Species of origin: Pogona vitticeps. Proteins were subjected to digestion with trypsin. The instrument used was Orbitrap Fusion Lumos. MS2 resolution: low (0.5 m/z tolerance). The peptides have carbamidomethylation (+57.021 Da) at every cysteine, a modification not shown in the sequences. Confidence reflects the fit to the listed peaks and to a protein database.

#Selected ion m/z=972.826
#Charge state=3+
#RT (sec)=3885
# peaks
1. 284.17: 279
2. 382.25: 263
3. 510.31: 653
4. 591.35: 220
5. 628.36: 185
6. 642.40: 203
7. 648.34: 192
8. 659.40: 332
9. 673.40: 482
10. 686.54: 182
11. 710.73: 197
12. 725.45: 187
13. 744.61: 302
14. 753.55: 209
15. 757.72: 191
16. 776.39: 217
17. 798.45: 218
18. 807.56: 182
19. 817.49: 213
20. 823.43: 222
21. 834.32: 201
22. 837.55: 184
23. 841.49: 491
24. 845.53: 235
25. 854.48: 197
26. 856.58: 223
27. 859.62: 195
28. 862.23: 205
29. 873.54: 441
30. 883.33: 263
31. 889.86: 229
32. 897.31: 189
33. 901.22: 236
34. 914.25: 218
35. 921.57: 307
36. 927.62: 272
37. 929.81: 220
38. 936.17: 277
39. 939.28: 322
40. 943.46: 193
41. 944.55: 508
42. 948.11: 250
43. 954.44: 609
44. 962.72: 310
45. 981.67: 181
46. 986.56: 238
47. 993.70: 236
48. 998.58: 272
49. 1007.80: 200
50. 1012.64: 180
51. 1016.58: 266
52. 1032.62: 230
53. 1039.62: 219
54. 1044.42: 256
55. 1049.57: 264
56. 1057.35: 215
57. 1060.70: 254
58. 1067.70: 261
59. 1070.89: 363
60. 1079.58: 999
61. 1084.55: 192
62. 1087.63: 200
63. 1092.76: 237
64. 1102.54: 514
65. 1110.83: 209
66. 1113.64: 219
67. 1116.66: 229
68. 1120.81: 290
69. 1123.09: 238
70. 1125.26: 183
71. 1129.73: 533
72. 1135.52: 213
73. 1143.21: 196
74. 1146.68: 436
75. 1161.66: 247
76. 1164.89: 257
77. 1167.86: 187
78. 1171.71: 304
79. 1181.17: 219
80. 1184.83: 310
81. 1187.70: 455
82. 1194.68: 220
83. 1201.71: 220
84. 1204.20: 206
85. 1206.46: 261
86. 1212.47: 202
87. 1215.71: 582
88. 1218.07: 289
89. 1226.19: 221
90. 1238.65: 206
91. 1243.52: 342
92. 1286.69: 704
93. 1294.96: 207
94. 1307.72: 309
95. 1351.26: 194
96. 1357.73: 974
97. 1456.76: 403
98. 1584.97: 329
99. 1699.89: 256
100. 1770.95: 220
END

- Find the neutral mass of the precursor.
  Neutral mass: 2915.456 Da; formula: (m/z − 1.00728) × 3.

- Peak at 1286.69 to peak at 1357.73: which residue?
  That is a gap of 71.04, so it matches alanine (A) (residue mass 71.04).

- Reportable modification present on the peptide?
  No modifications to list.

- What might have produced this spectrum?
  STIELDTPSMAADQVAALEQSVNEKIR
Assignment confidence: almost certain, 99%
Alternatives: -

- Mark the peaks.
    845.53 y7
  1102.54 y9
  1215.71 y10
  1286.69 y11
  1357.73 y12
  1456.76 y13
  1584.97 y14
  1699.89 y15
  1770.95 y16
  591.35 y16 3+
  921.57 y17 2+
  1243.52 y23 2+
  944.55 b9
  1146.68 b11
  1084.55 y9-H2O
  284.17 b3-H2O
  659.40 y5 or b6
  1120.81 b22-H2O 2+ or y21-H2O 2+
  1129.73 y21 2+ or b22 2+

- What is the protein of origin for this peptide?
  Alanyl-tRNA editing protein Aarsd1 isoform X1 (AARSD1, A0ABM5GRC5), residues 136 to 162.

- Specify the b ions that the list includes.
  b9 and b11.